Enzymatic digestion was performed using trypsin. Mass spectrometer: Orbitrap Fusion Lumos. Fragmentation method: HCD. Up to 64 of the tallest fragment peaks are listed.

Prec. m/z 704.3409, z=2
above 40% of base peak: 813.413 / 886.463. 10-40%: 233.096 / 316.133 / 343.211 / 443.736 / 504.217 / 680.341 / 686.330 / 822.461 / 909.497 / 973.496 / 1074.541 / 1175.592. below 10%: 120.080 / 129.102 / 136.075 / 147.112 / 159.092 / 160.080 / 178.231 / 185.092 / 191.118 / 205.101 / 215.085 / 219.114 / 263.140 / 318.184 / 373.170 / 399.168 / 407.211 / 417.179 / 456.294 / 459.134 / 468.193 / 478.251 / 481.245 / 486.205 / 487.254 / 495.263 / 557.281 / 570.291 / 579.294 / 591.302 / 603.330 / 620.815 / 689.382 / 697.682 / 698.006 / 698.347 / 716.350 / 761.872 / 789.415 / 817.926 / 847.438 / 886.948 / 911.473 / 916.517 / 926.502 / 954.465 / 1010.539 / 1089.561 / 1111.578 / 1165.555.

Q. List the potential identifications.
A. MTTTSPWM[Oxidation]LPAR [almost certain, 99%]

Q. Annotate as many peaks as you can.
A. 159.092 immonium W | 185.092 internal-SP | 205.101 a2 | 215.085 b2-18 | 233.096 b2 | 316.133 b3-18 | 343.211 y3 | 417.179 b4-18 | 443.736 y7^2+ | 456.294 y4 | 478.251 y8-18^2+ | 487.254 y8^2+ | 504.217 b5-18 | 579.294 y10-18^2+ | 603.330 y5 | 789.415 y6 | 822.461 y7-64 | 886.463 y7 | 909.497 y8-64 | 973.496 y8 | 1010.539 y9-64 | 1074.541 y9 | 1175.592 y10

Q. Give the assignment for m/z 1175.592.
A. m/z 1175.592 is identified as y10, representing the last 10 residues (TTSPWMLPAR), charge 1+.

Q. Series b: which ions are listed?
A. b2.